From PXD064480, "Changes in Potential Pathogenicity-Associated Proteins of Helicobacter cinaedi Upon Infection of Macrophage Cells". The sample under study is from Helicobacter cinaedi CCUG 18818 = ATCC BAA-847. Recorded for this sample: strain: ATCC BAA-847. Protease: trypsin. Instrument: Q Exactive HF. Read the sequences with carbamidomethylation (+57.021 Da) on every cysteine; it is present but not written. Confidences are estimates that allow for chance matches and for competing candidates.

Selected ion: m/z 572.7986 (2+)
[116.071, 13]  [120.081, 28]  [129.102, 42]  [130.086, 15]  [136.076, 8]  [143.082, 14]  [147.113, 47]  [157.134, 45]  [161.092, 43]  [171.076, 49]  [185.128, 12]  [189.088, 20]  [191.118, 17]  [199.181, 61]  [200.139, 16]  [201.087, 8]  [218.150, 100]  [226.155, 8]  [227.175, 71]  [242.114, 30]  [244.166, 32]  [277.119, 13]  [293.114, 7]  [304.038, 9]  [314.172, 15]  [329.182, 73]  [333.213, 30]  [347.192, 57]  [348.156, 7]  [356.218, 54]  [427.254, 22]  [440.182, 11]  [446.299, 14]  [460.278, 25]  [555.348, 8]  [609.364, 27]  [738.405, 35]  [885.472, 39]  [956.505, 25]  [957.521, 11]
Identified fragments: y1 (147.11), y3 (333.21), y4 (446.30), y5 (609.36), y6 (738.41), y7 (885.47), y8 (956.51), b2 (189.09), y1-H2O (129.10), y1-NH3 (130.09), b2-H2O (171.08), b3-H2O (242.11), a2 (161.09), internal AFE (348.16), internal FEY (440.18), imm F (120.08), imm Y (136.08)
Best candidate: TSAFEYLSVK
Reliability: 99%
Modified residues: none
Theoretical neutral mass: 1143.5812 Da
Mass error: +1.3 ppm
Cleavages seen: 7 of 9
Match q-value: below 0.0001
Precursor neutral mass: 1143.583 Da
Order not shown by the fragments: T1-S2, S8-V9